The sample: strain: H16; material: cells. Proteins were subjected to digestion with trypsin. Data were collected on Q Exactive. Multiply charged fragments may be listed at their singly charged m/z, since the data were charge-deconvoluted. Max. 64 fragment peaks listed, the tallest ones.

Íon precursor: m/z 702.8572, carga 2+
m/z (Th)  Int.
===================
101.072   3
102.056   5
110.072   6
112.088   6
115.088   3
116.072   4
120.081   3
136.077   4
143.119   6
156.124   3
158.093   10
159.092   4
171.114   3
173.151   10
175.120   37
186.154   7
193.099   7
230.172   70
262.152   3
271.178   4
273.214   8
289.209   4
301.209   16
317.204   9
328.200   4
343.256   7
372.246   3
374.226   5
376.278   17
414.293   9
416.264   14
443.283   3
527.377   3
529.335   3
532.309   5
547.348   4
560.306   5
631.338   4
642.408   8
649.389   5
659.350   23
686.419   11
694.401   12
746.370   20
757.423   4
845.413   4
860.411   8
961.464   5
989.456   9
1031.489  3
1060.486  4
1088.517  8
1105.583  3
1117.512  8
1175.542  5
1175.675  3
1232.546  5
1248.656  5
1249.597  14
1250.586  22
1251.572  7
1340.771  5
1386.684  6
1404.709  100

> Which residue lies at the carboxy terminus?
Arginine [R].

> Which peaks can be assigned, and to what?
175.120 = y1 +R, 416.264 = y4 +AGL, 659.350 = y6 +NE, 845.413 = y8 +AD, 1031.489 = y9 +W, 1088.517 = y10 +G, 317.204 = b1 +[TMT6plex]-S, 374.226 = b2 +G, 560.306 = b3 +W, 631.338 = b4 +A, 746.370 = b5 +D, 860.411 = b6 +N, 989.456 = b7 +E, 1060.486 = b8 +A, 1117.512 = b9 +G, 158.093 = y1-NH3, 271.178 = y2-NH3, 328.200 = y3-NH3, 289.209 = a1, 532.309 = a3, 961.464 = a7, 1404.709 = precursor, 102.056 = immonium E, 112.088 = immonium R-NH3, 159.092 = immonium W, 230.172 = tag ion

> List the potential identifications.
[TMT6plex]-SGWADNEAGLR (high, 99%)

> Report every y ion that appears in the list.
y1, y4, y6, y8, y9 and y10.

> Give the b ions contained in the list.
b1, b2, b3, b4, b5, b6, b7, b8 and b9.